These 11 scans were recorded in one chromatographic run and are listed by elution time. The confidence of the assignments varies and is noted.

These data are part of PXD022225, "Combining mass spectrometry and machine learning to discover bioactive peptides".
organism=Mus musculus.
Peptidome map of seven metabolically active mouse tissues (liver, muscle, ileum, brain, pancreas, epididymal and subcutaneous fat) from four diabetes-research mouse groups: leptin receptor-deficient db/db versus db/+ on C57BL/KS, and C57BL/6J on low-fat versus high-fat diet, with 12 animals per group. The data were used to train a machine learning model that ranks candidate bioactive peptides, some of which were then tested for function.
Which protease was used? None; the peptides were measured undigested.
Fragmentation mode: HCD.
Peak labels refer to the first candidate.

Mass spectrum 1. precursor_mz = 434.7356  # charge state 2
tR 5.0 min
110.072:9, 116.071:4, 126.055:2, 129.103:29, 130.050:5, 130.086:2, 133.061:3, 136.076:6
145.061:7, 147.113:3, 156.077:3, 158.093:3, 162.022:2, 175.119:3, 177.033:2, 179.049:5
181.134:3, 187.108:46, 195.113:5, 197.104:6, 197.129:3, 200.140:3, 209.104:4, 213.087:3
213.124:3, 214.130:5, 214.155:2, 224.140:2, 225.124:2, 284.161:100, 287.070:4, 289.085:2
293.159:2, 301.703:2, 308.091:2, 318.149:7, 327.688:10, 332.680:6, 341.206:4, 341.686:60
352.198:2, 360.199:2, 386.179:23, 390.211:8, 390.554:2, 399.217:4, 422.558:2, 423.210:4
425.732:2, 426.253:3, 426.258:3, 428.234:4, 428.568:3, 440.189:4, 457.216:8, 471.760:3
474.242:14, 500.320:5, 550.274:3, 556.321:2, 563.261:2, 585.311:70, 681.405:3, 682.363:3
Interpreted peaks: y2 (187.108), y3 (284.161), b2 (214.130), b4 (386.179), b5 (457.216), b6 (585.311), b6²⁺ (293.159), b7 (682.363), b7²⁺ (341.686), b8²⁺ (390.211), b2-NH3 (197.104), b5-NH3 (440.189), b7-H2O²⁺ (332.680), precursor-H2O²⁺ (425.732), internal-PP (195.113), internal-AK (200.140)
Best hit: GRGDAKPPA
Estimated probability: 95%
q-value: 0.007 | Measured neutral mass: 867.457 Da

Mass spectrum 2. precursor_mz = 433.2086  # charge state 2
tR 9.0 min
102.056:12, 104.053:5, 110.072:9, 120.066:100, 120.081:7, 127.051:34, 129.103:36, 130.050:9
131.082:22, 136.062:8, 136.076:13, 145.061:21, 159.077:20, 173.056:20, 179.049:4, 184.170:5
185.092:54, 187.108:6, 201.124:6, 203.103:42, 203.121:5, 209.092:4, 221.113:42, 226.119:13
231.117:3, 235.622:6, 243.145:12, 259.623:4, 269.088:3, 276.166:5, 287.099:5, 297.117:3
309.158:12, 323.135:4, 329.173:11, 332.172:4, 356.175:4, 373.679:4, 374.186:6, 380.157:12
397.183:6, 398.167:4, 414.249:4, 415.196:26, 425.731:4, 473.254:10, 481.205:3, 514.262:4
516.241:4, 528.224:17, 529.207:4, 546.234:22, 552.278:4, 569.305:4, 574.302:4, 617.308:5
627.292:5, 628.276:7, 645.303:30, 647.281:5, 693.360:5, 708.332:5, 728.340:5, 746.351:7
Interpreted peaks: none made
Best hit: no confident match
Measured neutral mass: 864.403 Da

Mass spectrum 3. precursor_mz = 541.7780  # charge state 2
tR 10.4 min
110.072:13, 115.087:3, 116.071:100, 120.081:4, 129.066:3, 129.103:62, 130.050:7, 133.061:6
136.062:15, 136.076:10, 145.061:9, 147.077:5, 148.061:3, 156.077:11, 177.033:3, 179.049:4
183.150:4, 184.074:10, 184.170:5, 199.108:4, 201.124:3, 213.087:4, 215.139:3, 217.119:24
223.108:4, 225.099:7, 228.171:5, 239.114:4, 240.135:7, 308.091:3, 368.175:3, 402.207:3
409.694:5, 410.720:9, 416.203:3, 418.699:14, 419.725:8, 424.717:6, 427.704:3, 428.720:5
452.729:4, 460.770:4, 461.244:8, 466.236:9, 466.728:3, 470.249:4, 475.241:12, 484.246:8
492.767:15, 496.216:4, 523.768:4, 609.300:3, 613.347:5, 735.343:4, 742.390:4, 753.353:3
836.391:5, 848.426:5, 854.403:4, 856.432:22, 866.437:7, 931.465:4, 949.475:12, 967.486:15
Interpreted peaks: y1 (116.071), y2 (217.119), b6 (753.353), b7 (866.437), b8 (967.486), b8²⁺ (484.246), y2-H2O (199.108), b2-H2O (240.135), b6-H2O (735.343), b6-H2O²⁺ (368.175), b7-H2O (848.426), b7-H2O²⁺ (424.717), b8-H2O (949.475), b8-H2O²⁺ (475.241), internal-THEQ (496.216), imm. H (110.072)
Best hit: EKTHEQLTP
Estimated probability: 70%
Measured neutral mass: 1081.541 Da

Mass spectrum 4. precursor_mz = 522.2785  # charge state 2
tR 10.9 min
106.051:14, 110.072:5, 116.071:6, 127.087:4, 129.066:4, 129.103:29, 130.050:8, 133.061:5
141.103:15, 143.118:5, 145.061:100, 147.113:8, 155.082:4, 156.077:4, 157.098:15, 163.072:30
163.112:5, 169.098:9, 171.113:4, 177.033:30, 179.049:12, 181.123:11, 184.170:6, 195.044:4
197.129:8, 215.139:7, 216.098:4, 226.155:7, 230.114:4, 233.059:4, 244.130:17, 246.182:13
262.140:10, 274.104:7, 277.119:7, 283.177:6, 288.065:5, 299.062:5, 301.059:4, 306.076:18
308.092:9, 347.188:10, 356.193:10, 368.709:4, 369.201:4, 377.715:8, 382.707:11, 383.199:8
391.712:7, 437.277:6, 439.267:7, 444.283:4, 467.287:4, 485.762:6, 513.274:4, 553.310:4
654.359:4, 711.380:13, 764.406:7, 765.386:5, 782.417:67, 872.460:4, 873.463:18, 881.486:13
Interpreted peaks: y1 (106.051), y2 (163.072), y3 (262.140), b2 (155.082), b3 (283.177), b5 (439.267), b6 (553.310), b7 (654.359), b8 (711.380), b8²⁺ (356.193), b9 (782.417), b9²⁺ (391.712), b10 (881.486), y2-H2O (145.061), y3-H2O (244.130), b8-H2O²⁺ (347.188), b9-H2O (764.406), b9-NH3 (765.386), b9-H2O²⁺ (382.707), b9-NH3²⁺ (383.199), a2 (127.087), precursor-H2O²⁺ (513.274), internal-GA (129.066), internal-GV-CO (129.103), internal-AV-CO (143.118), internal-GV (157.098), internal-AV (171.113), internal-NT (216.098), internal-PK (226.155), internal-TGA (230.114)
Best hit: GPKGVNTGAVGS
Estimated probability: 99%
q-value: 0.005 | Measured neutral mass: 1042.542 Da

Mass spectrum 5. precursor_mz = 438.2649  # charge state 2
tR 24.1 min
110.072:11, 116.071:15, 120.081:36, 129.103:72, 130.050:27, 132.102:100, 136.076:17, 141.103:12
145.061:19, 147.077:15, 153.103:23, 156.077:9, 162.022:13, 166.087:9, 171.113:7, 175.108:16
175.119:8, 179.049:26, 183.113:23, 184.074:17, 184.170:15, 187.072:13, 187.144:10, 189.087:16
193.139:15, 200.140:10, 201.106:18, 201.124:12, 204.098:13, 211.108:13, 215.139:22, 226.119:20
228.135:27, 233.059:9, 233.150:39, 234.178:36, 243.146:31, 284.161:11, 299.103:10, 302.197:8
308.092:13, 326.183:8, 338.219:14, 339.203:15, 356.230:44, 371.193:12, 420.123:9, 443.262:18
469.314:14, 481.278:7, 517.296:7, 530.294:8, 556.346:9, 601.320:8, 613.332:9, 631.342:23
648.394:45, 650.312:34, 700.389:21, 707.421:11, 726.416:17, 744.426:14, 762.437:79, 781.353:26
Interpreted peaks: y1 (132.102), y2 (233.150), y6 (648.394), y7 (762.437), b2 (228.135), b3 (356.230), b4 (469.314), b5 (556.346), b7 (744.426), y2-H2O (215.139), b2-NH3 (211.108), b3-H2O (338.219), b3-NH3 (339.203), b7-H2O (726.416), a2 (200.140), internal-NKIS (443.262)
Best hit: INKISSTL
Estimated probability: 98%
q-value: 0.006 | Measured neutral mass: 874.515 Da

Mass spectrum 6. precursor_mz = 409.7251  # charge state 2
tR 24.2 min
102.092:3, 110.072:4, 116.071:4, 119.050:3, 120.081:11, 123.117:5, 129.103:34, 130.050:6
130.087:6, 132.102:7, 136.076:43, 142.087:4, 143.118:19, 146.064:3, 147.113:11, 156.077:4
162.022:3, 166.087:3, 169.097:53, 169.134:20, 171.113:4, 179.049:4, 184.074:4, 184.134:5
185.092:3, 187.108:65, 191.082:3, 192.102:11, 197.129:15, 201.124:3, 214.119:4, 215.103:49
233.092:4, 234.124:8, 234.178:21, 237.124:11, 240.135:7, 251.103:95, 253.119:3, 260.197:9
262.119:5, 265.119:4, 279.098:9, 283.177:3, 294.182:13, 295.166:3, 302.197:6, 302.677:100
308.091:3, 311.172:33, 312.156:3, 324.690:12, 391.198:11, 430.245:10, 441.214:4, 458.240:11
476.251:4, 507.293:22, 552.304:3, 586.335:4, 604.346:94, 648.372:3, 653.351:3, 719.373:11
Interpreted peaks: y1 (147.113), y2 (294.182), y4 (507.293), y5 (604.346), y5²⁺ (302.677), y6 (719.373), b2 (215.103), b3 (312.156), y1-H2O (129.103), y1-NH3 (130.087), y3-NH3 (391.198), a2 (187.108), internal-PV-CO (169.134), internal-PV (197.129), internal-VN (214.119), internal-NF-CO (234.124), internal-NF (262.119), internal-PVN (311.172), internal-PVNF (458.240), imm. F (120.081)
Best hit: VDPVNFK
Estimated probability: 90%
Measured neutral mass: 817.436 Da

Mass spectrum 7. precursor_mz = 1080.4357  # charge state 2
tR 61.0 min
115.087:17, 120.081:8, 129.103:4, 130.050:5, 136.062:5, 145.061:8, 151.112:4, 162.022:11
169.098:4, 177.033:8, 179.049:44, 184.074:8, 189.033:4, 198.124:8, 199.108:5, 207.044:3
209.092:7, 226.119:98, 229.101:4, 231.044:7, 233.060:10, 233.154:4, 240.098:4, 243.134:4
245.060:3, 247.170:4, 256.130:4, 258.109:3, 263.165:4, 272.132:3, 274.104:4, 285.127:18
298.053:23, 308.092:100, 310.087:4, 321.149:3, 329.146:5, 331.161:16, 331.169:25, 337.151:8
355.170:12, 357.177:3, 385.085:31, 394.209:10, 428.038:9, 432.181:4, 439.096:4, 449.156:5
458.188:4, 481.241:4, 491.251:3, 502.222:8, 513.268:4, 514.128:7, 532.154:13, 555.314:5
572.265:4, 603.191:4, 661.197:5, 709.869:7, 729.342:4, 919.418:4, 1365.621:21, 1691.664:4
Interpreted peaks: none made
Best hit: not identified
Measured neutral mass: 2158.857 Da

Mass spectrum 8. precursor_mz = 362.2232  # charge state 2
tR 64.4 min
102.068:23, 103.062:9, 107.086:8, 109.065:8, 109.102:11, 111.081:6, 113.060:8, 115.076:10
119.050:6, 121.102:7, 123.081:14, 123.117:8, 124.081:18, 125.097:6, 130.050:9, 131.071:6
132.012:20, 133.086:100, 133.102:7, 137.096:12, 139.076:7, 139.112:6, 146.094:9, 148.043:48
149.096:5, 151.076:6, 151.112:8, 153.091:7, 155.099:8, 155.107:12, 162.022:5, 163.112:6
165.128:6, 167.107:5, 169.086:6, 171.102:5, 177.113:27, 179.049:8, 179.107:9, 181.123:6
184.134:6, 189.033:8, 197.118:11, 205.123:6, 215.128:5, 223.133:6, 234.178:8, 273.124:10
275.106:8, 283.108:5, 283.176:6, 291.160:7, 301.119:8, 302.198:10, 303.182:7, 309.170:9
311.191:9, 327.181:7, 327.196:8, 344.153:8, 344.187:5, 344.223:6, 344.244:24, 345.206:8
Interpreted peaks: none made
Best hit: no confident match
Measured neutral mass: 722.432 Da

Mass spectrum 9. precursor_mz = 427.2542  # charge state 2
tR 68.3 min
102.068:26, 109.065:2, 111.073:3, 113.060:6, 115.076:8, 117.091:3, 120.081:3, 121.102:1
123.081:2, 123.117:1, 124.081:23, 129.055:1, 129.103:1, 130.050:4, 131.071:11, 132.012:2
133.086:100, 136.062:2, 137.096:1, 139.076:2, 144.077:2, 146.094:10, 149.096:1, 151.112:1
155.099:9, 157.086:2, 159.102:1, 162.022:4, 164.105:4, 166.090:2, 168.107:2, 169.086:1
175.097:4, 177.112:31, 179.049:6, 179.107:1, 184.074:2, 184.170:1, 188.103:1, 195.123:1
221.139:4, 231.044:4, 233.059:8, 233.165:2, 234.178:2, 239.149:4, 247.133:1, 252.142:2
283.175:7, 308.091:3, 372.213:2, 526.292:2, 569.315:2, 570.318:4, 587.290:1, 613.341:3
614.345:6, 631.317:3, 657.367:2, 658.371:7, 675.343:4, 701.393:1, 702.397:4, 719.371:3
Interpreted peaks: none made
Best hit: unassigned
Measured neutral mass: 852.494 Da

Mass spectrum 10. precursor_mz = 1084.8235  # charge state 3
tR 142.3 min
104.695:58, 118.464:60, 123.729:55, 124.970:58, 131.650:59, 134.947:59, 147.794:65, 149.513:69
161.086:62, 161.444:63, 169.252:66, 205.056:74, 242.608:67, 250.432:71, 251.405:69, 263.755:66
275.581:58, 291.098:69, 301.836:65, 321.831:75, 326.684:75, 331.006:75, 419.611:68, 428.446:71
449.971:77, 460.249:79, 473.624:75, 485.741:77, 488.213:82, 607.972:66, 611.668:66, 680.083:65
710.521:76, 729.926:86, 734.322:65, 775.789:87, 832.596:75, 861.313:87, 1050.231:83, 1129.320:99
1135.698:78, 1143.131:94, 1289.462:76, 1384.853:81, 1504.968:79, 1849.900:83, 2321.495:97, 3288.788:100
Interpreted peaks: none made
Best hit: no reliable match
Measured neutral mass: 3251.449 Da

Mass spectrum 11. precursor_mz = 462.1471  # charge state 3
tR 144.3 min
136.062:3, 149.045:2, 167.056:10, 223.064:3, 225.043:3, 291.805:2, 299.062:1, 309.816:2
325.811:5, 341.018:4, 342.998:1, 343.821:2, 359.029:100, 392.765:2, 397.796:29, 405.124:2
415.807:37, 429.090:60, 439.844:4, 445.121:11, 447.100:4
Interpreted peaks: none made
Best hit: no peptide assigned
Measured neutral mass: 1383.419 Da